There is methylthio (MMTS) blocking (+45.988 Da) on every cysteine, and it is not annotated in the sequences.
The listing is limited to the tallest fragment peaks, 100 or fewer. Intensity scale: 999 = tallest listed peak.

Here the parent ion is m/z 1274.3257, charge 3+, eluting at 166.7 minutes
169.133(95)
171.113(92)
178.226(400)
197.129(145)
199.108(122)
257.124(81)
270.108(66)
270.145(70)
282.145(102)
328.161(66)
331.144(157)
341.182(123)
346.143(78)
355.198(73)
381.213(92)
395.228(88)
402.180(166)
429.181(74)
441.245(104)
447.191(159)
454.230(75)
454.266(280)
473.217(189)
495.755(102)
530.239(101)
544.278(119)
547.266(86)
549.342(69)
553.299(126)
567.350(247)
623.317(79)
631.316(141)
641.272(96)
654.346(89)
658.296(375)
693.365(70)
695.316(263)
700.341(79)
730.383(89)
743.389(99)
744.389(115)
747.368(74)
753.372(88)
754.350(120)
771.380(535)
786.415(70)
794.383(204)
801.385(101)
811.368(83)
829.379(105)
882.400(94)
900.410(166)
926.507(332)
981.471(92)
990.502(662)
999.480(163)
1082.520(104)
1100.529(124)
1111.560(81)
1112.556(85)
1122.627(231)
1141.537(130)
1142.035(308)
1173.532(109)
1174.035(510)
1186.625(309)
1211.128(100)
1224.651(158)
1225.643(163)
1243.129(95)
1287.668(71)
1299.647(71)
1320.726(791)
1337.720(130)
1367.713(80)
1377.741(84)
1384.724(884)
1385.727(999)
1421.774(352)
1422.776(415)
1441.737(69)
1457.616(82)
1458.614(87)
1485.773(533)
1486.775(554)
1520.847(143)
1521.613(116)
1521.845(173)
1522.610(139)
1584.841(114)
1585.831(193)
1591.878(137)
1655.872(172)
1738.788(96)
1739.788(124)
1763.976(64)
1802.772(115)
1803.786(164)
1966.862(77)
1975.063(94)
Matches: {"AMQAAGQIPATALLPTM(ox)TPDGLAVTPTPVPVVGSQM(ox)TR": 0.99}
Chemical formula: C165H278N44O53S3 | Precursor mass error: -0.5 ppm | Share of listed intensity explained: 65% | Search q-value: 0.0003 | Residues the ladder does not order: A1-Q3, P9-A12, P15-L22, P28-V29, P30-V31, G33-R38
Identified fragments:
- y6, 695.32
- y7, 794.38
- y9, 990.50
- y9++, 495.76
- y11, 1186.63
- y12, 1287.67
- y13, 1384.72
- y14, 1485.77
- y14++, 743.39
- y15, 1584.84
- y16, 1655.87
- b3, 331.14
- b4, 402.18
- b5, 473.22
- b6, 530.24
- b7, 658.30
- b8, 771.38
- b12, 1111.56
- b14, 1337.72
- y6-CH4SO, 631.32
- y7-CH4SO, 730.38
- y9-CH4SO, 926.51
- y11-CH4SO, 1122.63
- y13-CH4SO, 1320.73
- y14-CH4SO, 1421.77
- y15-CH4SO, 1520.85
- y16-CH4SO, 1591.88
- b7-NH3, 641.27
- b8-H2O, 753.37
- b8-NH3, 754.35
- int. AGQ, 257.12
- int. PDG, 270.11
- int. PAT, 270.15
- int. QAAG, 328.16
- int. PATA, 341.18
- int. PTM(ox), 346.14
- int. PTPV, 395.23
- int. PTM(ox)T, 447.19
- int. PDGLA, 454.23
- int. PATAL, 454.27
- int. PVPVVG, 549.34
- int. PDGLAV, 553.30
- int. PATALL, 567.35
- b12 iso1, 1112.56
- y13 iso1, 1385.73
- y14-CH4SO iso1, 1422.78
- y14 iso1, 1486.78
- y15-CH4SO iso1, 1521.85
- y15 iso1, 1585.83

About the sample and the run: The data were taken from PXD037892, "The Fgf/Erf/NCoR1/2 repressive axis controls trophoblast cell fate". Sample species: Mus musculus. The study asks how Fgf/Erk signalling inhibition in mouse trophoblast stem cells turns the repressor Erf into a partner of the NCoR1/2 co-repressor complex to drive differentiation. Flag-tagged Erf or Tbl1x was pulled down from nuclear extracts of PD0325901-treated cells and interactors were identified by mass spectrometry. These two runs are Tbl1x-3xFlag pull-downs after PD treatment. Sample conditions: strain: TSGFP trophoblast stem cell line; material: trophoblast stem cells; genotype: Tbl1x-3xFlag overexpression; treatment: PD0325901; dose: 3 µM; extract: anti-FLAG co-immunoprecipitation of nuclear extract, on-bead digest; method: Orbitrap Fusion Lumos. The proteins underwent trypsin digestion. Fragmentation was carried out by HCD.